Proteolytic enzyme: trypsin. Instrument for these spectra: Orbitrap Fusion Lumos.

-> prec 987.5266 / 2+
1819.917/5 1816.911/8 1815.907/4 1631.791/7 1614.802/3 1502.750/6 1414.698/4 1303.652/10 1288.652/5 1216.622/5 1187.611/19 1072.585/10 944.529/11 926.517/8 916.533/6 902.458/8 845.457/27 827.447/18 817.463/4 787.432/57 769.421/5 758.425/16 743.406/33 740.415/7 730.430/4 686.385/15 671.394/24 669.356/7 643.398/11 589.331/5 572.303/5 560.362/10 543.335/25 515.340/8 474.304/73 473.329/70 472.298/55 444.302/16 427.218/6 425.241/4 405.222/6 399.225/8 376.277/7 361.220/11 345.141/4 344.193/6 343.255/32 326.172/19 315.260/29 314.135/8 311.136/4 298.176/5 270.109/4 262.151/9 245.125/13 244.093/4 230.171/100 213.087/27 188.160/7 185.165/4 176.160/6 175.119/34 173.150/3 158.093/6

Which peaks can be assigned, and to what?
158.093: y1-NH3, 175.119: y1, 213.087: int PD, 230.171: whole tag, 244.093: int QD, 245.125: y2-NH3, 262.151: y2, 314.135: int DTP, 315.260: a1, 326.172: int PDI, 343.255: b1, 344.193: y3-NH3, 345.141: int QDT, 361.220: y3, 425.241: int PDIV, 427.218: int TPDI, 444.302: a2, 472.298: b2, 474.304: y4, 515.340: a3, 543.335: b3, 572.303: y5-NH3, 589.331: y5, 643.398: a4, 669.356: y6-NH3, 671.394: b4, 686.385: y6, 730.430: a5, 740.415: b5-H2O, 758.425: b5, 769.421: y7-H2O, 787.432: y7, 817.463: a6, 827.447: b6-H2O, 845.457: b6, 902.458: y8, 916.533: a7, 926.517: b7-H2O, 944.529: b7, 1072.585: b8, 1187.611: b9, 1216.622: y11, 1288.652: b10, 1303.652: y12, 1502.750: y14, 1631.791: y15

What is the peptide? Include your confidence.
(tmt)-LEAQSSVQDTPDIVSR
ID confidence: high

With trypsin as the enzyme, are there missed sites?
No, none.